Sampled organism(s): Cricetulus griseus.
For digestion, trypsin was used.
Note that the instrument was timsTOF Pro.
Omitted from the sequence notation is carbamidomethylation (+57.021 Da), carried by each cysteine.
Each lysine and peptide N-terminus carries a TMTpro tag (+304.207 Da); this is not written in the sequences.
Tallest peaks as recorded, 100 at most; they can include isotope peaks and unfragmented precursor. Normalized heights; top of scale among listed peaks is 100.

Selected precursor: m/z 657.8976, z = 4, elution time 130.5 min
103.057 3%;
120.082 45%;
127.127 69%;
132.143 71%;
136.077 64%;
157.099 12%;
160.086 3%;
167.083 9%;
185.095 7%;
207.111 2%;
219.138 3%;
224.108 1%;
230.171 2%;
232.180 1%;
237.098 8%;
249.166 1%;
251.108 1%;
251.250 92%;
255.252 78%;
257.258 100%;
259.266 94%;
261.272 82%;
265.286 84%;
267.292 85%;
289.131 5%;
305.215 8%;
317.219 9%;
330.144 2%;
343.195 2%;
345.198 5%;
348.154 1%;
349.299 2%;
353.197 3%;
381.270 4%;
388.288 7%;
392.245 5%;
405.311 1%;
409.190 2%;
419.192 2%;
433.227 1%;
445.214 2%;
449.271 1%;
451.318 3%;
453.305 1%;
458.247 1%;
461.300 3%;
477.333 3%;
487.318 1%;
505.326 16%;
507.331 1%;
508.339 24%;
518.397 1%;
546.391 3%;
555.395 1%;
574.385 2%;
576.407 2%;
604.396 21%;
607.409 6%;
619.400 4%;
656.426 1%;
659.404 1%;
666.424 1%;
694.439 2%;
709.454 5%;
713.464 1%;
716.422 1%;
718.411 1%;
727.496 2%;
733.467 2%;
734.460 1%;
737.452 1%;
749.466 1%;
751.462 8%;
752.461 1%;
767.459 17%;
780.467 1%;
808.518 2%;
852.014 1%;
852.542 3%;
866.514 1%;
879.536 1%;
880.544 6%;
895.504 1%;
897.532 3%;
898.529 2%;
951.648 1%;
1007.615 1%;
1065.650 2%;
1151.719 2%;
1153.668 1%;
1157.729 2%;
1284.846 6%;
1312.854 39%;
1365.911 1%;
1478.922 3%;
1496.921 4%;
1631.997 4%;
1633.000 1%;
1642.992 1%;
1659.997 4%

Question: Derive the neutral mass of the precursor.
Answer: Multiplying (m/z − 1.00728) by 4 gives a neutral mass of 2627.561 Da.

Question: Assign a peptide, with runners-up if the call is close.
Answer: SIVYLKPSYAFGSVGK (high)

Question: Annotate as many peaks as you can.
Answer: 451.318: y1, 508.339: y2, 607.409: y3, 694.439: y4, 751.462: y5, 392.245: b1, 505.326: b2, 604.396: b3, 767.459: b4, 880.544: b5, 1312.854: b6, 1496.921: b8, 1659.997: b9, 487.318: b2-H2O, 1478.922: b8-H2O, 477.333: a2, 576.407: a3, 852.542: a5, 1284.846: a6, 1631.997: a9, 330.144: PSY-H2O internal, 348.154: PSY internal, 419.192: PSYA internal, 709.454: YLK internal, 808.518: VYLK internal, 120.082: imm(F), 136.077: imm(Y), 305.215: cleaved tag, 127.127: reporter ion, 132.143: reporter ion, 752.461: y5 M+1, 1633.000: a9 M+1